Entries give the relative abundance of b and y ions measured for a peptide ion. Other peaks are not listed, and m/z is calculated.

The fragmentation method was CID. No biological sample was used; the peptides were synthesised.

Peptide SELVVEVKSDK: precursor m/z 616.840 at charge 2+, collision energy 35
217.0819 232 [b(2)]
262.1397 20 [y(2)]
330.1660 401 [b(3)]
349.1718 160 [y(3)]
353.1925 1 [y(6)++]
402.7267 55 [y(7)++]
429.2344 220 [b(4)]
452.2609 73 [y(8)++]
477.2667 113 [y(4)]
486.2740 1 [b(9)++]
508.8029 627 [y(9)++]
528.3028 70 [b(5)]
543.7875 10 [b(10)++]
573.3243 45 [y(10)++]
576.3351 215 [y(5)]
657.3454 94 [b(6)]
705.3777 440 [y(6)]
756.4138 83 [b(7)]
804.4462 999 [y(7)]
884.5088 23 [b(8)]
903.5146 415 [y(8)]
971.5408 22 [b(9)]
1016.5986 155 [y(9)]
1086.5677 101 [b(10)]
1145.6412 1 [y(10)]

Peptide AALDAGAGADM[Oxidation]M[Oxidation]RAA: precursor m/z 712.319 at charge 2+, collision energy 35
256.1656 19 [b(3)]
317.1932 55 [y(3)]
371.1925 110 [b(4)]
399.1677 9 [y(7)++]
427.6784 13 [y(8)++]
442.2296 126 [b(5)]
463.1969 8 [y(9)++]
464.2286 75 [y(4)]
491.7077 24 [y(10)++]
499.2511 100 [b(6)]
527.2263 78 [y(11)++]
570.2882 362 [b(7)]
584.7397 185 [y(12)++]
611.2640 245 [y(5)]
627.3097 115 [b(8)]
632.2764 442 [b(13)++]
641.2817 333 [y(13)++]
667.7950 824 [b(14)++]
676.8003 29 [y(14)++]
698.3468 188 [b(9)]
726.2909 382 [y(6)]
797.3281 241 [y(7)]
813.3737 94 [b(10)]
854.3495 999 [y(8)]
925.3866 248 [y(9)]
960.4091 60 [b(11)]
982.4081 640 [y(10)]
1053.4452 271 [y(11)]
1107.4446 45 [b(12)]
1168.4722 120 [y(12)]
1263.5457 2 [b(13)]
1281.5562 10 [y(13)]

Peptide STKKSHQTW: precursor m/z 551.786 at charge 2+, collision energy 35
159.0946 26 [immonium W]
189.0870 22 [b(2)]
205.0972 92 [y(1)]
286.1348 11 [y(4)++]
306.1448 389 [y(2)]
317.1819 130 [b(3)]
399.2169 38 [b(7)++]
434.2034 38 [y(3)]
445.2769 115 [b(4)]
449.7407 999 [b(8)++]
457.7458 385 [y(7)++]
508.2696 173 [y(8)++]
532.3090 22 [b(5)]
571.2623 163 [y(4)]
658.2944 197 [y(5)]
669.3679 290 [b(6)]
786.3893 167 [y(6)]
797.4265 356 [b(7)]
898.4741 53 [b(8)]
914.4843 49 [y(7)]

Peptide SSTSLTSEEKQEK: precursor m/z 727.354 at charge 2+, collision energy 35
276.1190 35 [b(3)]
276.1554 35 [y(2)]
363.1510 17 [b(4)]
404.2140 92 [y(3)]
439.2167 9 [y(7)++]
476.2351 23 [b(5)]
489.7405 39 [y(8)++]
532.3090 239 [y(4)]
546.2826 68 [y(9)++]
577.2828 37 [b(6)]
589.7804 235 [b(11)++]
589.7986 235 [y(10)++]
640.3224 414 [y(11)++]
654.3017 12 [b(12)++]
661.3515 208 [y(5)]
664.3148 15 [b(7)]
683.8384 88 [y(12)++]
790.3941 169 [y(6)]
793.3574 20 [b(8)]
877.4261 606 [y(7)]
922.4000 51 [b(9)]
978.4738 999 [y(8)]
1050.4950 35 [b(10)]
1091.5579 164 [y(9)]
1178.5536 220 [b(11)]
1178.5900 220 [y(10)]
1279.6376 25 [y(11)]
1307.5962 155 [b(12)]
1366.6697 1 [y(12)]

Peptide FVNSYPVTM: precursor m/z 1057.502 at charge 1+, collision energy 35
350.1744 3 [y(3)]
361.1870 30 [b(3)]
447.2272 999 [y(4)]
448.2191 51 [b(4)]
610.2905 117 [y(5)]
611.2824 268 [b(5)]
697.3225 37 [y(6)]
708.3351 28 [b(6)]
807.4036 175 [b(7)]
811.3655 77 [y(7)]
908.4512 215 [b(8)]
910.4339 5 [y(8)]

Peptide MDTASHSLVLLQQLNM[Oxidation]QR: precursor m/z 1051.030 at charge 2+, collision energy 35
303.1775 8 [y(2)]
348.1224 5 [b(3)]
419.1595 8 [b(4)]
450.2129 43 [y(3)]
506.1915 18 [b(5)]
564.2559 177 [y(4)]
580.3162 13 [y(9)++]
643.2504 139 [b(6)]
677.3399 139 [y(5)]
686.3925 6 [y(11)++]
730.2825 156 [b(7)]
769.4058 10 [b(14)++]
798.4379 171 [y(13)++]
805.3985 345 [y(6)]
826.4272 27 [b(15)++]
841.9540 90 [y(14)++]
843.3665 270 [b(8)]
877.4725 40 [y(15)++]
927.9963 584 [y(16)++]
933.4571 596 [y(7)]
942.4349 831 [b(9)]
985.5098 40 [y(17)++]
1046.5411 2 [y(8)]
1055.5190 160 [b(10)]
1159.6252 999 [y(9)]
1168.6030 557 [b(11)]
1258.6936 564 [y(10)]
1296.6616 293 [b(12)]
1371.7777 279 [y(11)]
1424.7202 175 [b(13)]
1458.8097 545 [y(12)]
1537.8043 267 [b(14)]
1595.8687 80 [y(13)]
1651.8472 121 [b(15)]
1682.9006 46 [y(14)]
1798.8826 55 [b(16)]
1854.9855 6 [y(16)]
1926.9412 90 [b(17)]
1970.0123 2 [y(17)]

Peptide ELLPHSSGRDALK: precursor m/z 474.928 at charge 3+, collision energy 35
147.1128 18 [y(1)]
166.1206 1 [y(3)++]
243.1339 62 [b(2)]
260.1969 9 [y(2)]
301.6847 2 [y(5)++]
330.1954 8 [y(6)++]
331.2340 47 [y(3)]
339.1845 13 [b(6)++]
373.7114 32 [y(7)++]
382.7005 14 [b(7)++]
411.2112 8 [b(8)++]
417.2274 129 [y(8)++]
446.2609 26 [y(4)]
453.2708 19 [b(4)]
485.7569 76 [y(9)++]
489.2618 5 [b(9)++]
534.2833 999 [y(10)++]
546.7753 17 [b(10)++]
582.2938 14 [b(11)++]
590.8253 300 [y(11)++]
602.3621 15 [y(5)]
638.8359 68 [b(12)++]
647.3673 11 [y(12)++]
659.3835 12 [y(6)]
677.3617 1 [b(6)]
746.4155 7 [y(7)]
764.3937 1 [b(7)]
821.4152 1 [b(8)]
833.4476 3 [y(8)]

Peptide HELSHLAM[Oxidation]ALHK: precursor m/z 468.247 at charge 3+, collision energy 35
147.1128 96 [y(1)]
199.1315 10 [y(3)++]
234.1161 23 [b(4)++]
234.6501 23 [y(4)++]
267.1088 245 [b(2)]
284.1717 92 [y(2)]
302.6455 949 [b(5)++]
308.1678 40 [y(5)++]
343.6863 66 [y(6)++]
359.1876 999 [b(6)++]
380.1928 80 [b(3)]
394.7061 733 [b(7)++]
397.2558 60 [y(3)]
400.2284 530 [y(7)++]
468.2238 15 [b(8)++]
468.2929 15 [y(4)]
468.7578 15 [y(8)++]
503.7424 579 [b(9)++]
512.2739 101 [y(9)++]
560.2844 330 [b(10)++]
568.8159 614 [y(10)++]
604.2838 777 [b(5)]
615.3283 717 [y(5)]
628.8138 926 [b(11)++]
633.3372 676 [y(11)++]
686.3654 771 [y(6)]
717.3679 84 [b(6)]
788.4050 72 [b(7)]
799.4495 232 [y(7)]
935.4404 11 [b(8)]
936.5084 6 [y(8)]
1006.4775 23 [b(9)]
1023.5404 5 [y(9)]
1119.5615 187 [b(10)]